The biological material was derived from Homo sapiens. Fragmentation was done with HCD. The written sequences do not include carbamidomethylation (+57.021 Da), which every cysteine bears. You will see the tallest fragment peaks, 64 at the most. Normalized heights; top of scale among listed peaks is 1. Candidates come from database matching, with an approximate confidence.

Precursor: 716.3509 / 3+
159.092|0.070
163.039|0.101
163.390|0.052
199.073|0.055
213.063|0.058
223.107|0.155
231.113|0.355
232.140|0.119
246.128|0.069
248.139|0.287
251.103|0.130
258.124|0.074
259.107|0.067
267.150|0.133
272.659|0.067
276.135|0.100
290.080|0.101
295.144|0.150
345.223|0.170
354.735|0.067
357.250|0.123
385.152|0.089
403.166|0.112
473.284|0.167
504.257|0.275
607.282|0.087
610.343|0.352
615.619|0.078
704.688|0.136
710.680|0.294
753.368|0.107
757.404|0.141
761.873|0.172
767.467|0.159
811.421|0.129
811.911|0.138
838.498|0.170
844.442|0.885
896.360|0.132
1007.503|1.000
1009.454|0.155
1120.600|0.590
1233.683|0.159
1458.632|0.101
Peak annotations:
ion	m/z
int SY-28	223.11
y2	232.14
a2	248.14
int SY	251.10
b2-18	258.12
b2-17	259.11
b2	276.14
int EC	290.08
y3	345.22
int ECL-18	385.15
int ECL	403.17
y4	473.28
y8^2	504.26
b5-18	607.28
y5	610.34
precursor-17^3	710.68
y12-17^2	753.37
y6	757.40
y12^2	761.87
y13^2	811.42
y7	844.44
b7-18	896.36
y8	1007.50
b8-18	1009.45
y9	1120.60
y10	1233.68
Candidates: {"QFSYVECLLYSFHQLGR": "99%"}
Theoretical neutral mass: 2146.0306 Da
Precursor error: +0.1 ppm
Matched intensity: 74%
Cleavages seen: 12 of 16
From protein: Apoptosis inhibitor 5 (API5, Q9BZZ5)
Protein's organism: Homo sapiens
Observed mass: 2146.031 Da
Order taken from the database: Q1-F2, S3-Y4, E6-C7, G16-R17